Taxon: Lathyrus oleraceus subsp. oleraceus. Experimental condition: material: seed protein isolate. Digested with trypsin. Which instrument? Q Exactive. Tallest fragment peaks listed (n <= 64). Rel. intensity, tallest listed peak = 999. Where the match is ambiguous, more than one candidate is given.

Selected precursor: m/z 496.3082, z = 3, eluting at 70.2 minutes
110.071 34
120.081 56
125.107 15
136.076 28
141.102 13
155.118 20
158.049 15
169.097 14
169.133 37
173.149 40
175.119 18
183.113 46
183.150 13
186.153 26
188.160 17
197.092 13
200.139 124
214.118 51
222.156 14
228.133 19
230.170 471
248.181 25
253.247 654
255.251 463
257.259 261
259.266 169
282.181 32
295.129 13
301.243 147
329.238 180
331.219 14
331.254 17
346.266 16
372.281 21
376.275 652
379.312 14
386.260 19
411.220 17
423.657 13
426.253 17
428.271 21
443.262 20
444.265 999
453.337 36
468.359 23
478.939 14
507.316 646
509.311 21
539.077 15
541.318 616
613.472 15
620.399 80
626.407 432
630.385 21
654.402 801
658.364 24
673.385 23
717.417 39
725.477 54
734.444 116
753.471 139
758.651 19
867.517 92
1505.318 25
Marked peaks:
| m/z | ion |
|---|---|
| 376.275 | y1 |
| 507.316 | y2 |
| 620.399 | y3 |
| 734.444 | y4 |
| 329.238 | b1 |
| 444.265 | b2 |
| 541.318 | b3 |
| 654.402 | b4 |
| 753.471 | b5 |
| 867.517 | b6 |
| 717.417 | y4-NH3 |
| 426.253 | b2-H2O |
| 301.243 | a1 |
| 626.407 | a4 |
| 725.477 | a5 |
| 200.139 | internal NL-CO |
| 214.118 | internal VN |
| 228.133 | internal NL |
| 230.170 | whole tag |
Possible sequences:
#1 (tmt)-VDPLVNLMK(tmt)	0.99
Mods: a TMT 6/10/11-plex tag on the N-terminus and a TMT 6/10/11-plex tag on K9
Formula: C62[13C]8H121N13[15N]2O17S
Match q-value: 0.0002
From protein: 26S proteasome regulatory subunit 8 A (KIW84_072483, A0A9D4ZXA7)
Observed mass: 1485.903 Da
Residues whose order the peaks leave open: none